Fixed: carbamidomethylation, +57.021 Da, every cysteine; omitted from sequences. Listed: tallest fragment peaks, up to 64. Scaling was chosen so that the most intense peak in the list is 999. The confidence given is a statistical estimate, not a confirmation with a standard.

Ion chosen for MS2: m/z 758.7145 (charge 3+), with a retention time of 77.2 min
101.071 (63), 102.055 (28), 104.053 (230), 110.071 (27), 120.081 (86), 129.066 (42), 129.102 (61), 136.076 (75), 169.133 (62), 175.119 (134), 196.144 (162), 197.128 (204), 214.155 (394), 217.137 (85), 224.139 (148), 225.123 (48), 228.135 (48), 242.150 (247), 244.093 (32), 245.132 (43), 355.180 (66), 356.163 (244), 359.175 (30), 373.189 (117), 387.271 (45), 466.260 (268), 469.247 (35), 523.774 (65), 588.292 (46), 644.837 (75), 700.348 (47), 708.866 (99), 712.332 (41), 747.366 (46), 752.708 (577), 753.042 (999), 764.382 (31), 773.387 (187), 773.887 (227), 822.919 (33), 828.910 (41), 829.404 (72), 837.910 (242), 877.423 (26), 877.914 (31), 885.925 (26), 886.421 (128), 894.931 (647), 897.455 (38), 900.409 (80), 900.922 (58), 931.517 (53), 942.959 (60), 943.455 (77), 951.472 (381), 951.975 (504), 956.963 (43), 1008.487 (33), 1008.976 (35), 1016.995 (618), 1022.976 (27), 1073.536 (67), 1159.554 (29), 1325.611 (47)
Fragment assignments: y1 +R = 175.12 | y3 +LV = 387.27 | y7 = 931.52 | y7++ = 466.26 | y8++ +D = 523.77 | y9++ +E = 588.29 | y10++ +L = 644.84 | y11++ +Q = 708.87 | y12++ +E = 773.39 | y13++ +E = 837.91 | y14++ +N = 894.93 | y15++ +L = 951.47 | y16++ +M = 1017.00 | y17++ +L = 1073.54 | b2 +QL = 242.15 | b3 +M = 373.19 | y11-NH3++ = 700.35 | y12-H2O++ = 764.38 | y13-H2O++ = 828.91 | y13-NH3++ = 829.40 | y14-H2O++ = 885.93 | y14-NH3++ = 886.42 | y15-NH3++ = 942.96 | y16-NH3++ = 1008.49 | b2-H2O = 224.14 | b2-NH3 = 225.12 | b3-H2O = 355.18 | b3-NH3 = 356.16 | b4-NH3 = 469.25 | b6-NH3 = 712.33 | b11-H2O = 1325.61 | a1 = 101.07 | a2 = 214.16 | p-H2O+++ = 752.71 | p-NH3+++ = 753.04 | internal-LM-CO = 217.14 | internal-LN = 228.14 | internal-NE = 244.09 | internal-LM = 245.13 | internal-MLN = 359.18 | imm(E) = 102.06 | imm(M) = 104.05 | y12++ 13C = 773.89 | y15-NH3++ 13C = 943.46 | y15++ 13C = 951.98
Sequence: QLMLNEEQLEDMRQELVR
Estimated probability: 99%
Modifications: none | Intensity explained: 87% | Cleavages seen: 13 of 17 | Protein match: A-kinase anchor protein 9 (AKAP9, Q99996) | Residues: 1579-1596 | Residues the ladder does not order: M12-E15, L16-V17

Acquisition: The sample was obtained from Homo sapiens. Sample details: extract: whole proteome; method: triplex SILAC (light/medium/heavy), basic reversed-phase fractionation, Q Exactive; silac mix: light DMSO, medium lenalidomide 1 uM, heavy lenalidomide 10 uM; fraction: 05. Protease for the digest: trypsin. Fragmentation was carried out by HCD.